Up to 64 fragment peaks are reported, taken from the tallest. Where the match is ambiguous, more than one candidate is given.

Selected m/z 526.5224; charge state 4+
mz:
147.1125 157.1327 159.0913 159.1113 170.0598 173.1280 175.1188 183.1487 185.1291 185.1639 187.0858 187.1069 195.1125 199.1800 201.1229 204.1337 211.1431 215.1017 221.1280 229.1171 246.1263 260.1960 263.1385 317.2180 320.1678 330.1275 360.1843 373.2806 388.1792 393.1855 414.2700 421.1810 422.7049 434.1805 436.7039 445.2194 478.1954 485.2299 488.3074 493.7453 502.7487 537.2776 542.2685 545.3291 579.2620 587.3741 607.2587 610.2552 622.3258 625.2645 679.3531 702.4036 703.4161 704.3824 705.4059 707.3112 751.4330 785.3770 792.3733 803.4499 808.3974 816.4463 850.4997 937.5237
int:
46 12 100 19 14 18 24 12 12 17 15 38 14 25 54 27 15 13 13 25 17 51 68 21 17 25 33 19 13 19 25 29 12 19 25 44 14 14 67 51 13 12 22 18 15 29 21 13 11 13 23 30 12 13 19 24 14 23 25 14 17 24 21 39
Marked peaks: y(1) = 147.1125; y(2) = 260.1960; y(3) = 373.2806; y(4) = 488.3074; y(5) = 587.3741; y(6) = 702.4036; y(7) = 816.4463; b(5) = 625.2645; b(8)(2+) = 502.7487; b(4)-18 = 421.1810; b(5)-18 = 607.2587; b(6)-18 = 792.3733; b(7)-18(2+) = 445.2194; b(8)-18(2+) = 493.7453; b(9)-18(2+) = 542.2685; internal DVD = 330.1275; internal PPPWND = 707.3112; immonium W = 159.0913
Proposed sequence: ETAHWK[+57.0215]PPPWNDVDILK
How sure: 0.65
Observed mass: 2102.060 Da

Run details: Sample species: Mus musculus. The sample: genotype: wild type. Digestion protease: trypsin. Run on Q Exactive Plus, fragmented with HCD.